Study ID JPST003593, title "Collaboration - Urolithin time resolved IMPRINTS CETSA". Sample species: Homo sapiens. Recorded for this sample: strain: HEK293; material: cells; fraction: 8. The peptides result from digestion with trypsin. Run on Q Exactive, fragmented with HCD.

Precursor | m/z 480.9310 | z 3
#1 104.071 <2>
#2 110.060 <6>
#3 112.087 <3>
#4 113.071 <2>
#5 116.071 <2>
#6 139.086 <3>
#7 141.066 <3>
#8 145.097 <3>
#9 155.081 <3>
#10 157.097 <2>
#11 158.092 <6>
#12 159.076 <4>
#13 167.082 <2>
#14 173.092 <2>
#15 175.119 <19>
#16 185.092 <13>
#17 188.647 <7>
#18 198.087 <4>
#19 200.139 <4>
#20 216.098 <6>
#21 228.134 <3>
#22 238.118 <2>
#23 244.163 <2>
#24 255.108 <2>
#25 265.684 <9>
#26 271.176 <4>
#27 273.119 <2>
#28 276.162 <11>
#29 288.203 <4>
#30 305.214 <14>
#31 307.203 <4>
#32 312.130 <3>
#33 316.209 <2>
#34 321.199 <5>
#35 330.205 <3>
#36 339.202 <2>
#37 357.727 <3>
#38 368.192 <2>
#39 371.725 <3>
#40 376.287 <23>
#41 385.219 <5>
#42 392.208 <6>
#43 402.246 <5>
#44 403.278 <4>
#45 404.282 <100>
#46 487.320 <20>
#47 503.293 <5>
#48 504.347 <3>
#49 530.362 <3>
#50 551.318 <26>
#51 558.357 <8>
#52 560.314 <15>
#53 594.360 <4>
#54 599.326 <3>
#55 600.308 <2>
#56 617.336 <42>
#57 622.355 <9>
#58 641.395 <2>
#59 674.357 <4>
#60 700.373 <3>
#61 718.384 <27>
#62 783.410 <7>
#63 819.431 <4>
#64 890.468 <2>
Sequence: (tmtpro)-VM(ox)ATTGGTNLR (prob. 99%)
Modified residues: a TMTpro tag on the N-terminus and oxidation on M2
Matched intensity: 77%
Backbone bonds with an ion: 10 of 10
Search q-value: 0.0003
Protein match: Probable ATP-dependent RNA helicase DDX6 (DDX6, P26196)
Protein positions: 196-206
Taxon: Homo sapiens
Measured neutral mass: 1439.771 Da
Peaks accounted for: R-17 immonium at 112.087; internal TG-18 at 141.066; internal AT-28 at 145.097; internal AT-18 at 155.081; y1-17 at 158.092; internal TG at 159.076; internal AT at 173.092; y1 at 175.119; internal TN-18 at 198.087; internal NL-28 at 200.139; internal TN at 216.098; internal NL at 228.134; internal GTN-18 at 255.108; y2-17 at 271.176; internal GTN at 273.119; y2 at 288.203; intact tag at 305.214; a1 at 376.287; y3-17 at 385.219; y3 at 402.246; b1 at 404.282; b2-64 at 487.320; y4 at 503.293; b2 at 551.318; b3-64 at 558.357; y5 at 560.314; a3 at 594.360; y6-18 at 599.326; y6-17 at 600.308; y6 at 617.336; b3 at 622.355; y7-18 at 700.373; y7 at 718.384; y8 at 819.431; y9 at 890.468